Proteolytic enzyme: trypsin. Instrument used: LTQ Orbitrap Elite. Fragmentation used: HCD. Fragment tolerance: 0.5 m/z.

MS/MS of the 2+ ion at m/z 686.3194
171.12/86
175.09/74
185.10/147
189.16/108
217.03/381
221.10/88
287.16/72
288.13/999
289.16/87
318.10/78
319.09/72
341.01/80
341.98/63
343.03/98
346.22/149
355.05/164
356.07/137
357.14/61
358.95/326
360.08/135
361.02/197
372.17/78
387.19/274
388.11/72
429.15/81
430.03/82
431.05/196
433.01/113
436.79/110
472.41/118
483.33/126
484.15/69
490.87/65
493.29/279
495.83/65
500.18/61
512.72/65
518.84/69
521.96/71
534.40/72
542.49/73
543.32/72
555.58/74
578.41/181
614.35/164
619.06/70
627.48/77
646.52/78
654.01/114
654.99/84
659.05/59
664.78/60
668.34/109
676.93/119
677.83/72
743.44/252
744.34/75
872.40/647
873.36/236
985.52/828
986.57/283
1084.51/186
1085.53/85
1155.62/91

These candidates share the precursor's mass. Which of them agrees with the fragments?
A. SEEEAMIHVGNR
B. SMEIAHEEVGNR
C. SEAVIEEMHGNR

C. Matching the b and y ions to the spectrum gives 8 for A, 5 for B and 18 for C.

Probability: 0.99
Fragment annotation: 175.09 y1 | 289.16 y2 | 346.22 y3 | 483.33 y4 | 614.35 y5 | 743.44 y6 | 372.17 y6^2+ | 872.40 y7 | 436.79 y7^2+ | 985.52 y8 | 493.29 y8^2+ | 1084.51 y9 | 1155.62 y10 | 578.41 y10^2+ | 217.03 b2 | 288.13 b3 | 387.19 b4 | 500.18 b5 | 189.16 a2 | 388.11 b4 M+1 | 744.34 y6 M+1 | 873.36 y7 M+1 | 986.57 y8 M+1 | 1085.53 y9 M+1